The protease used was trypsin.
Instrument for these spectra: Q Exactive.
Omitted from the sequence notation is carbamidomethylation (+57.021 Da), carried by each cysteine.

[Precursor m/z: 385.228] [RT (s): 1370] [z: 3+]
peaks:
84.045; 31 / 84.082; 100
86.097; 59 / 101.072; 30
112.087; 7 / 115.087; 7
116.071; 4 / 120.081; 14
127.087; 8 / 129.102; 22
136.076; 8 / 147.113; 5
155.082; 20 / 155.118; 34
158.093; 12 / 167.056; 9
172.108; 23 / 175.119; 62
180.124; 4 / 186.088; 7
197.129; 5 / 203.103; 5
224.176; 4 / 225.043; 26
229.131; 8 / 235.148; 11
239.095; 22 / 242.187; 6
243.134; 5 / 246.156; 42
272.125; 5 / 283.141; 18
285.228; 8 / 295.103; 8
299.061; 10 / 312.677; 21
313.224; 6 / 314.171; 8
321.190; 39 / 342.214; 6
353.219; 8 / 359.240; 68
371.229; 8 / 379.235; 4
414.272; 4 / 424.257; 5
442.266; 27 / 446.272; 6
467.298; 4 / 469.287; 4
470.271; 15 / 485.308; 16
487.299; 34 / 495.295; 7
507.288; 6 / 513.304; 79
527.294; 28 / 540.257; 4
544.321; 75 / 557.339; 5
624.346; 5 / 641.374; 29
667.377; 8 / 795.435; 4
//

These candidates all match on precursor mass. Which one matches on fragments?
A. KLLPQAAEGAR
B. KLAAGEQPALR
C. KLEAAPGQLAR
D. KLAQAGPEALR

Best fit: C
b and y ions that find a matching peak: 3 for A, 6 for B, 14 for C and 6 for D.

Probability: 0.99
Marked peaks: 84.045 (E-H2O immonium), 84.082 (K-NH3 immonium), 86.097 (L/I immonium), 101.072 (Q immonium), 112.087 (R-NH3 immonium), 127.087 (int. PG-CO), 155.082 (int. PG), 158.093 (y(1)-NH3), 175.119 (y(1)), 180.124 (y(3)++), 186.088 (int. GQ), 224.176 (b(2)-H2O), 229.131 (y(2)-NH3), 242.187 (b(2)), 243.134 (int. LE), 246.156 (y(2)), 272.125 (int. EAA), 283.141 (int. PGQ), 312.677 (y(6)-NH3++), 314.171 (int. LEA), 321.190 (y(6)++), 342.214 (y(3)-NH3), 353.219 (b(3)-H2O), 359.240 (y(3)), 371.229 (b(3)), 414.272 (a(4)), 424.257 (b(4)-H2O), 442.266 (b(4)), 469.287 (y(4)-H2O), 470.271 (y(4)-NH3), 485.308 (a(5)), 487.299 (y(4)), 495.295 (b(5)-H2O), 513.304 (b(5)), 527.294 (y(5)-NH3), 544.321 (y(5)), 624.346 (y(6)-NH3), 641.374 (y(6)), 667.377 (b(7)), 795.435 (b(8))